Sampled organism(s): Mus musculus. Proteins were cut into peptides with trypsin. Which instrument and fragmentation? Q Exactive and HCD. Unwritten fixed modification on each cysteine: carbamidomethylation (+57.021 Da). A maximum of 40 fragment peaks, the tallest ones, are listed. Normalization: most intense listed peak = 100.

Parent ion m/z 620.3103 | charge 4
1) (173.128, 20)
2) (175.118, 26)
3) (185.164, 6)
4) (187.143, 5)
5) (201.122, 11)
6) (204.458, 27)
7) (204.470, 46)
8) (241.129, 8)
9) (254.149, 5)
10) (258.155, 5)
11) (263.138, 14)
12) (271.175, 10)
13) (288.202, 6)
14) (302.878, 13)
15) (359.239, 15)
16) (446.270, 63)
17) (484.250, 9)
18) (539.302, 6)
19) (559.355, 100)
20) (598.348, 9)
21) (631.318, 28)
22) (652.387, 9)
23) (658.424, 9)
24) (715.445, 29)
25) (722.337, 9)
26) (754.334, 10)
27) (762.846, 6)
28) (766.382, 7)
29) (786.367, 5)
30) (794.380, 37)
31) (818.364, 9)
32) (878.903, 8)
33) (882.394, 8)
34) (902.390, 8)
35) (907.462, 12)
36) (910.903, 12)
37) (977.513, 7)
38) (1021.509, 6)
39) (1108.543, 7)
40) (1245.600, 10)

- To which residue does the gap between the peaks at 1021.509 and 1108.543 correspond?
  The difference is 87.034, which corresponds to serine (S), residue mass 87.032.

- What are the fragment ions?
  y5 559.355, y4 446.270, b6 794.380, y7 715.445, b5 631.318, y1 175.118, int(IS-CO) 173.128, y3 359.239, b7 907.462, b15^2 910.903, int(IS) 201.122, b10 1245.600, b12^2 754.334, y2-NH3 271.175, b13^2 818.364, b4 484.250, y6 658.424, b2-NH3 241.129, b15-NH3^2 902.390, b14^2 882.394, b9 1108.543, a6 766.382, b8 1021.509, y2 288.202, b2 258.155

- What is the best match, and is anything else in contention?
  1. TRPEFYLNSHM[+15.9949]DQQGVISAIR	confident, 99%

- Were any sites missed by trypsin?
  None were missed.

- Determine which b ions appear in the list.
  b2, b4, b5, b6, b7, b8, b9, b10, b12, b13, b14 and b15.

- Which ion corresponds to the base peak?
  m/z 559.355 represents y5, namely the last 5 residues (ISAIR), charge 1+.

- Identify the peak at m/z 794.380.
  The signal at m/z 794.380 is annotated b6: the first 6 residues (TRPEFY), charge 1+.